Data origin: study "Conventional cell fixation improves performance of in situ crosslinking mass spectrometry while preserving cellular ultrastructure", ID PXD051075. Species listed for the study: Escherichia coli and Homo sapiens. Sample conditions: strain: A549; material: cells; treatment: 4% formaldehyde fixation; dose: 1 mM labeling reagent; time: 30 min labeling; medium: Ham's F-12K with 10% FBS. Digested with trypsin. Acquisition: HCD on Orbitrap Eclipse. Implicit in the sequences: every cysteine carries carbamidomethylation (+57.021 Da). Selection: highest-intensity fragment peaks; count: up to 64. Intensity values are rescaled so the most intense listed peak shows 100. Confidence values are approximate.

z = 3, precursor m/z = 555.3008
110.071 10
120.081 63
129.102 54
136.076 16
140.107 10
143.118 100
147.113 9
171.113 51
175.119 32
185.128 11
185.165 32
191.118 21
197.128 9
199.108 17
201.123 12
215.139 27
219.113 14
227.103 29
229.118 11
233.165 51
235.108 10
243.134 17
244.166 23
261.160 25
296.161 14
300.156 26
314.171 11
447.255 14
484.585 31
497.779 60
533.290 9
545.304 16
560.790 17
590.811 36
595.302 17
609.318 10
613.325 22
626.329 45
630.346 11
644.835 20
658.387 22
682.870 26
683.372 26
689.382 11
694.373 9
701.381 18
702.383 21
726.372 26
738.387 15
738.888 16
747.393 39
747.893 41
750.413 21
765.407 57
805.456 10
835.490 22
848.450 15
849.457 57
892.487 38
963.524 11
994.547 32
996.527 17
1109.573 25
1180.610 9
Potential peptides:
* AVELAAN[Deamidated]TKGICFIR	99%
Mods: deamidation on N7
Chemical formula: C73H122N20O22S
Calculated mass: 1662.8763 Da
Matched intensity: 57%
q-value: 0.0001
From protein: Transketolase (TKT, P29401)
Protein's organism: Homo sapiens
Precursor neutral mass: 1662.881 Da
Residues the ladder does not order: A1-V2, G10-I11, C12-I14
Assigned peaks: 175.119 y1 | 595.302 y4 | 765.407 y6 | 447.255 y7²⁺ | 994.547 y8 | 497.779 y8²⁺ | 1109.573 y9 | 1180.610 y10 | 590.811 y10²⁺ | 626.329 y11²⁺ | 682.870 y12²⁺ | 747.393 y13²⁺ | 171.113 b2 | 300.156 b3 | 738.387 y13-H2O²⁺ | 143.118 a2 | 185.128 internal-LA | 201.123 internal-VE-CO | 215.139 internal-EL-CO | 229.118 internal-VE | 233.165 internal-FI-CO | 243.134 internal-EL | 261.160 internal-FI | 296.161 internal-ELA-H2O | 314.171 internal-ELA | 120.081 imm F | 683.372 y12²⁺ iso1 | 738.888 y13-H2O²⁺ iso1 | 747.893 y13²⁺ iso1